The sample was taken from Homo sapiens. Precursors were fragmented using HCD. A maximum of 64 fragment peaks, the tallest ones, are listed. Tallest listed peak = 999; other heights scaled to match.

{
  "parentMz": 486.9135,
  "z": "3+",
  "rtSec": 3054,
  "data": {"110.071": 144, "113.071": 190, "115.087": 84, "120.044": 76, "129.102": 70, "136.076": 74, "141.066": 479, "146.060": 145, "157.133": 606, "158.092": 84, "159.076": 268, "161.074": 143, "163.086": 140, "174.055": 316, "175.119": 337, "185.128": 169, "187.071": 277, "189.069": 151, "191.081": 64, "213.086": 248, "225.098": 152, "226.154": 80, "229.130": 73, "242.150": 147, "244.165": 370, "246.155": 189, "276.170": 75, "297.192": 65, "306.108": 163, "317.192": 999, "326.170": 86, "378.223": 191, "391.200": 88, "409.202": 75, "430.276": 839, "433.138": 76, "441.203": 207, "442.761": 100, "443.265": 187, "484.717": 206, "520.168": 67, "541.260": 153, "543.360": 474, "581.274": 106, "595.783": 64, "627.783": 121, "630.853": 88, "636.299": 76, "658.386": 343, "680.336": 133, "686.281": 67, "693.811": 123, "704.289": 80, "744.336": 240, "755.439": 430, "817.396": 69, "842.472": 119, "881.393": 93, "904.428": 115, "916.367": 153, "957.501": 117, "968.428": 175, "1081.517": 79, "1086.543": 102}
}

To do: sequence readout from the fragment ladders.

The neutral mass is 1457.719 Da for the 3+ precursor at m/z 486.9135.

y ladder, starting at 19.018 for water plus a proton, read from the C-terminus:
y1 175.119: +156.101 = R
y2 246.155: +71.036 = A
y3 317.192: +71.037 = A
y4 430.276: +113.084 = L/I
y5 543.360: +113.084 = L/I
y6 658.386: +115.026 = D
y7 755.439: +97.053 = P
y8 842.472: +87.033 = S
y9 957.501: +115.029 = D
y10 1086.543: +129.042 = E
Taking the last y ion from MH+ leaves 372.18 = a gap, not read here

b series (read from the N-terminus; start 1.007, a proton):
b2 185.128: +184.121 = a gap (could be A + L/I, in either order)
b3 242.150: +57.022 = G
b? 704.289: +462.139 = a gap, not read here
b? 916.367: +212.078 = a gap (could be D + P, in either order)

Joining the ladders at b 242.150 and y 1086.543: 131.04 = M

Combined: (184.121 Da)GMEDSPDLLAAR. These steps give only the mass of each gap. Read L as L or I.

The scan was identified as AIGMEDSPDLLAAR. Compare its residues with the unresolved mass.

184.121 Da is AI, whose residues add up to 184.121.
Calculated mass 1457.718 Da; observed 1457.719 Da.

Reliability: almost certain
Annotation: {"157.133": "a2", "158.092": "y1-NH3", "161.074": "int GM-CO", "175.119": "y1", "185.128": "b2", "189.069": "int GM", "213.086": "int PD", "229.130": "y2-NH3", "242.150": "b3", "246.155": "y2", "317.192": "y3", "326.170": "int PDL", "378.223": "y7++", "430.276": "y4", "433.138": "int GMED", "543.360": "y5", "658.386": "y6", "686.281": "b7-H2O", "704.289": "b7", "755.439": "y7", "842.472": "y8", "916.367": "b9", "957.501": "y9", "1086.543": "y10"}